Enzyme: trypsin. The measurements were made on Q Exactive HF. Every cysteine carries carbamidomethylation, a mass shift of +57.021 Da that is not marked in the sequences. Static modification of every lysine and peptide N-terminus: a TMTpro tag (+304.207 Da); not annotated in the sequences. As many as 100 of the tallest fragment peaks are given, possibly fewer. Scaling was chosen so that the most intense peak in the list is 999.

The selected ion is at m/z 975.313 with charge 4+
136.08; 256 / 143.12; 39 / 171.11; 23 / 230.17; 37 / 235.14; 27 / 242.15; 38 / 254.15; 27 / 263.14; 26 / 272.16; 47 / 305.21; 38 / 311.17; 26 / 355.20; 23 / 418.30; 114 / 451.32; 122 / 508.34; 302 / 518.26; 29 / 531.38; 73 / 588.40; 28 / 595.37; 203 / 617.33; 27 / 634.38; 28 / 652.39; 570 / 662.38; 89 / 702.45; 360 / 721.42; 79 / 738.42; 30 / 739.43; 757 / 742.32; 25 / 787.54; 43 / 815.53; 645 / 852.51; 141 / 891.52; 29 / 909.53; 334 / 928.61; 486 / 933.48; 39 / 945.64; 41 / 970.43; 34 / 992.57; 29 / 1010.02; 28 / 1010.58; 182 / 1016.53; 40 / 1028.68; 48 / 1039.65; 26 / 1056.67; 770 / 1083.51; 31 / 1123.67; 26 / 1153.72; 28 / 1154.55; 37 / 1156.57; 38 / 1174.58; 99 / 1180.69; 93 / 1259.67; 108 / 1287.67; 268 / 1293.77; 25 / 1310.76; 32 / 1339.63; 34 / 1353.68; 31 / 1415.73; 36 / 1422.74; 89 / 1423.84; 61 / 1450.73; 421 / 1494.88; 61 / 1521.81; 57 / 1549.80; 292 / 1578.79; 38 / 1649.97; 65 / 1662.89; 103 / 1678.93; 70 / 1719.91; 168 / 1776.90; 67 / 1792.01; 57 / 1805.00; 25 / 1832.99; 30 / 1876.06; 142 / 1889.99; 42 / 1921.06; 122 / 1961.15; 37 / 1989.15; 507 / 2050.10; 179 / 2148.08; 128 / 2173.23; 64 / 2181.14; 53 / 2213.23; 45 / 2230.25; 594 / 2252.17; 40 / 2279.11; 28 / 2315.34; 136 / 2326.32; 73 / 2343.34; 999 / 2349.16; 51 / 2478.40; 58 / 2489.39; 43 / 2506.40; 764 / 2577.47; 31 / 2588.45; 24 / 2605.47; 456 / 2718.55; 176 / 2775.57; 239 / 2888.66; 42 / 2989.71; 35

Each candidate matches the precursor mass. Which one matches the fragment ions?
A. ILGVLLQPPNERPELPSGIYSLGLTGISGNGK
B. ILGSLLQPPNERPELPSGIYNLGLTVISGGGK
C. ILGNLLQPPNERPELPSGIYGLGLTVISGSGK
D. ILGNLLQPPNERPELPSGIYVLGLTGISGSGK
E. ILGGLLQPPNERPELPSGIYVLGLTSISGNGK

Candidate D, ILGNLLQPPNERPELPSGIYVLGLTGISGSGK. For the b and y ions, the match counts are 5 for A, 5 for B, 21 for C, 31 for D and 8 for E.

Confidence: very strong, 99%
Assigned peaks: 451.32 [y1] | 508.34 [y2] | 595.37 [y3] | 652.39 [y4] | 739.43 [y5] | 852.51 [y6] | 909.53 [y7] | 1010.58 [y8] | 1123.67 [y9] | 1180.69 [y10] | 1293.77 [y11] | 418.30 [b1] | 531.38 [b2] | 588.40 [b3] | 702.45 [b4] | 815.53 [b5] | 928.61 [b6] | 1056.67 [b7] | 1153.72 [b8] | 1649.97 [b12] | 1876.06 [b14] | 1989.15 [b15] | 2173.23 [b17] | 2230.25 [b18] | 2343.34 [b19] | 2506.40 [b20] | 2605.47 [b21] | 2718.55 [b22] | 2775.57 [b23] | 2888.66 [b24] | 2989.71 [b25] | 634.38 [y4-18] | 721.42 [y5-18] | 891.52 [y7-18] | 992.57 [y8-18] | 1039.65 [b7-17] | 2213.23 [b18-17] | 2326.32 [b19-17] | 2489.39 [b20-17] | 2588.45 [b21-17] | 787.54 [a5] | 1028.68 [a7] | 1961.15 [a15] | 2315.34 [a19] | 2478.40 [a20] | 2577.47 [a21] | 143.12 [LG-28 internal] | 171.11 [LG internal] | 235.14 [YV-28 internal] | 242.15 [LQ internal] | 254.15 [GLT-18 internal] | 263.14 [YV internal] | 272.16 [GLT internal] | 355.20 [LPSG internal] | 518.26 [PSGIY internal] | 617.33 [PSGIYV internal] | 136.08 [imm(Y)] | 305.21 [intact tag]